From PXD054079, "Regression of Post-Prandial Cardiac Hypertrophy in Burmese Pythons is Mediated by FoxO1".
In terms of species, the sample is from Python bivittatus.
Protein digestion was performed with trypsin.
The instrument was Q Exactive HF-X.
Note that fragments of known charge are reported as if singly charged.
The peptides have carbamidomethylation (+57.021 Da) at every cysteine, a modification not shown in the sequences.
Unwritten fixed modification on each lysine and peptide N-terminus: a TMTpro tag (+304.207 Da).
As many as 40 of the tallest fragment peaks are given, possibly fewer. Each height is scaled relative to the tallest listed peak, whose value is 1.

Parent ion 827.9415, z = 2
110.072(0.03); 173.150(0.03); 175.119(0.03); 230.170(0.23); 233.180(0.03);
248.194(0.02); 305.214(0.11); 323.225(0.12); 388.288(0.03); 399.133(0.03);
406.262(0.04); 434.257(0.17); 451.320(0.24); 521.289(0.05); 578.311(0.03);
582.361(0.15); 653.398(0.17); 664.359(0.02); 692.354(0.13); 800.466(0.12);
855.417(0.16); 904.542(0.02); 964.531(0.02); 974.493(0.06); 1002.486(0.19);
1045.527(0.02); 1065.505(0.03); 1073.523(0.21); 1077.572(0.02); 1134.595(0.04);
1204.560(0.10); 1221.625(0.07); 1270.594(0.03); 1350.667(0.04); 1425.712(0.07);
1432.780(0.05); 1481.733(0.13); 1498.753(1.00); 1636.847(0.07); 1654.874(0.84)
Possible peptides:
1. ESGNYFAMK [0.99]
Theoretical neutral mass: 1653.8682 Da
Error: +0.2 ppm
Matched intensity: 59%
Protein: cAMP-dependent protein kinase catalytic subunit alpha (LOC103052934, A0A9F5N463)
Protein positions: 52-60
Stretches of unproven order: none
Identified fragments: 451.320: y1 | 582.361: y2 | 653.398: y3 | 800.466: y4 | 1077.572: y6 | 1134.595: y7 | 1221.625: y8 | 434.257: b1 | 521.289: b2 | 578.311: b3 | 692.354: b4 | 855.417: b5 | 1002.486: b6 | 1073.523: b7 | 1204.560: b8 | 406.262: a1 | 664.359: a4 | 974.493: a6 | 1045.527: a7 | 1654.874: precursor | 305.214: tag ion